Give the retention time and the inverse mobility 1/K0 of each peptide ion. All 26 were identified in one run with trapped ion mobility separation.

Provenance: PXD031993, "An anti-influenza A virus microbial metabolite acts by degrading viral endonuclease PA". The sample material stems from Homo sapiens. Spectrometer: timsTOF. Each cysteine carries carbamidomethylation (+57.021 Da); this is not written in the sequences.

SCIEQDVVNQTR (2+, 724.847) RT 25.4 min; 1/K0 = 0.980
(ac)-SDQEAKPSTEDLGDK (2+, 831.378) RT 15.0 min; 1/K0 = 1.074
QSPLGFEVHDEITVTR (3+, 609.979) RT 48.2 min; 1/K0 = 0.846
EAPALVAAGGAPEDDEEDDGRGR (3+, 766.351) RT 26.9 min; 1/K0 = 0.940
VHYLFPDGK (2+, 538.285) RT 29.8 min; 1/K0 = 0.889
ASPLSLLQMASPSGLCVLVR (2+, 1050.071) RT 88.4 min; 1/K0 = 1.212
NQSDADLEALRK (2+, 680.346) RT 18.7 min; 1/K0 = 0.989
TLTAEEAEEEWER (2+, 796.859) RT 40.6 min; 1/K0 = 1.030
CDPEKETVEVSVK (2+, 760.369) RT 18.9 min; 1/K0 = 1.071
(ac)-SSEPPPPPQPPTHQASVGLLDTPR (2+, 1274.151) RT 48.8 min; 1/K0 = 1.294
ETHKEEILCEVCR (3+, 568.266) RT 21.2 min; 1/K0 = 0.845
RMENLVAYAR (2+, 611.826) RT 26.6 min; 1/K0 = 0.965
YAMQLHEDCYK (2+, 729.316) RT 22.0 min; 1/K0 = 1.004
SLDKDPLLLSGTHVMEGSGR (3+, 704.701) RT 44.5 min; 1/K0 = 0.997
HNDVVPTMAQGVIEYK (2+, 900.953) RT 46.0 min; 1/K0 = 1.137
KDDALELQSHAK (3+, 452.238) RT 10.0 min; 1/K0 = 0.782
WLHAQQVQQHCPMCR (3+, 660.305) RT 18.3 min; 1/K0 = 0.897
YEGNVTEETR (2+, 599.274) RT 9.5 min; 1/K0 = 0.917
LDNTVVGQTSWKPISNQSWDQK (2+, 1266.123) RT 48.1 min; 1/K0 = 1.294
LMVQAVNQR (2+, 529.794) RT 21.0 min; 1/K0 = 0.882
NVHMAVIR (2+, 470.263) RT 16.5 min; 1/K0 = 0.832
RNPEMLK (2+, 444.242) RT 8.1 min; 1/K0 = 0.834
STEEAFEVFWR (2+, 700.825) RT 69.8 min; 1/K0 = 0.962
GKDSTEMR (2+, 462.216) RT 1.2 min; 1/K0 = 0.807
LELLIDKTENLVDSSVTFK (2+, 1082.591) RT 73.2 min; 1/K0 = 1.262
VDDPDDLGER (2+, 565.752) RT 15.9 min; 1/K0 = 0.882